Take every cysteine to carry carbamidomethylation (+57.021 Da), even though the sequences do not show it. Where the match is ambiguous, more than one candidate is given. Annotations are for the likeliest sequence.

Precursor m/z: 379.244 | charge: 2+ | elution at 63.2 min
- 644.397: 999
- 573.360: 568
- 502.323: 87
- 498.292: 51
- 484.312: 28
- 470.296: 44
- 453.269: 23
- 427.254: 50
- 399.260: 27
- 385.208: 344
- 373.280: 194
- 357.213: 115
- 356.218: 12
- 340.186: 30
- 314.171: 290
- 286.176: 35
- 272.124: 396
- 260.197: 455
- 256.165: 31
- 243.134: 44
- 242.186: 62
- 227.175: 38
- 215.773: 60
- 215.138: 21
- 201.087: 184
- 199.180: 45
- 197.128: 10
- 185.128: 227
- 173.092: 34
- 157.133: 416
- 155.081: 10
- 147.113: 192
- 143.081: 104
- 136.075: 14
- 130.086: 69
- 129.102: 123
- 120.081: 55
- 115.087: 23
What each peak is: internal-AA-CO at 115.087 | y1-H2O at 129.102 | y1-NH3 at 130.086 | internal-AA at 143.081 | y1 at 147.113 | a2 at 157.133 | internal-AE-CO at 173.092 | b2 at 185.128 | internal-IL-CO at 199.180 | internal-AE at 201.087 | internal-EI-CO at 215.138 | internal-IL at 227.175 | y2-H2O at 242.186 | internal-EI at 243.134 | b3 at 256.165 | y2 at 260.197 | internal-AAE at 272.124 | internal-AEI at 314.171 | internal-EIL at 356.218 | a4 at 357.213 | y3 at 373.280 | b4 at 385.208 | internal-AEIL at 427.254 | a5 at 470.296 | y4-H2O at 484.312 | b5 at 498.292 | y4 at 502.323 | y5 at 573.360 | y6 at 644.397
Proposed peptide: IAAEILK
Posterior probability: 99%
Elemental formula: C35H64N8O10
Theoretical neutral mass: 756.4745 Da
Cleavages seen: 6 of 6
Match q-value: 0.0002
Neutral mass: 756.473 Da
Stretches of unproven order: none

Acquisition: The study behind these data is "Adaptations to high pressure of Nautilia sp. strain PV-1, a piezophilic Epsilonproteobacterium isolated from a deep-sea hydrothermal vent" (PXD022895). Derived from Nautilia sp. PV-1. Conditions of this sample: strain: PV-1; material: cells; genome: NZ_CP026530. The proteins were cleaved with trypsin. Analysis was carried out on Q Exactive HF.